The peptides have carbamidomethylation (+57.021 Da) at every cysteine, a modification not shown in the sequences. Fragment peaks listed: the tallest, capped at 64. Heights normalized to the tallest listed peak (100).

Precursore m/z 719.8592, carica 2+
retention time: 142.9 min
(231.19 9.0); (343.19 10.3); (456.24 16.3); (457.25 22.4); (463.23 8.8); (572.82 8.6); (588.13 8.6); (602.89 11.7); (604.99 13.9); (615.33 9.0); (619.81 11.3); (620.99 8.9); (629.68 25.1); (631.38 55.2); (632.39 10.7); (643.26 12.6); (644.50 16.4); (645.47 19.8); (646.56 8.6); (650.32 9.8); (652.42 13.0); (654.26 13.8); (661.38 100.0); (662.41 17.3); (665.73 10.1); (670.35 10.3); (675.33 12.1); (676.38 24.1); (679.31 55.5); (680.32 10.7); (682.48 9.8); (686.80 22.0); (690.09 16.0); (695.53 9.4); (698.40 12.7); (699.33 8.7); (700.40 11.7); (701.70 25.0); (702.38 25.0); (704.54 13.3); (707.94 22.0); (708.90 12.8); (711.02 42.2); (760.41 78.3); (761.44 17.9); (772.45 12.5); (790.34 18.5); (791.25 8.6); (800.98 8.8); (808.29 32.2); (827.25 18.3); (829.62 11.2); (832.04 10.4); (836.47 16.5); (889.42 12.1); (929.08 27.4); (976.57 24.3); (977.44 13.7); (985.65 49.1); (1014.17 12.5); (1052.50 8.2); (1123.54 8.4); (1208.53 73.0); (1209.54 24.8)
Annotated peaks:
  760.41 y7
  1208.53 b11
  679.31 b6
  631.38 y6
  711.02 precursor-H2O²⁺
  808.29 b7
  1209.54 b11 M+1
  976.57 y9
  790.34 b7-H2O
  761.44 y7 M+1
  977.44 y9 M+1
  889.42 y8
  680.32 b6 M+1
  632.39 y6 M+1
  231.19 y2
  463.23 b4
  791.25 b7-H2O M+1
  1123.54 y10
  1052.50 b9
Best hit: SVEFSEEPFGVIV
Chance of being right: 99%
Modifications: none | Formula: C67H99N13O22 | Calculated monoisotopic mass: 1437.7028 Da | Precursor error: +0.8 ppm | Intensity explained: 40% | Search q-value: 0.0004 | Species: Homo sapiens | Measured neutral mass: 1437.704 Da | Order taken from the database: S1-E3, P8-F9, G10-V11, I12-V13

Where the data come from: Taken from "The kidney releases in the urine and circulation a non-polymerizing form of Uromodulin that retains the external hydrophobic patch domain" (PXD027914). The sample analysed here came from Homo sapiens. Sample conditions: method: Orbitrap Fusion Lumos, chymotrypsin digest, CID. enzyme=chymotrypsin. Fragmentation was done with CID. Fragment m/z values are accurate only to about 0.5.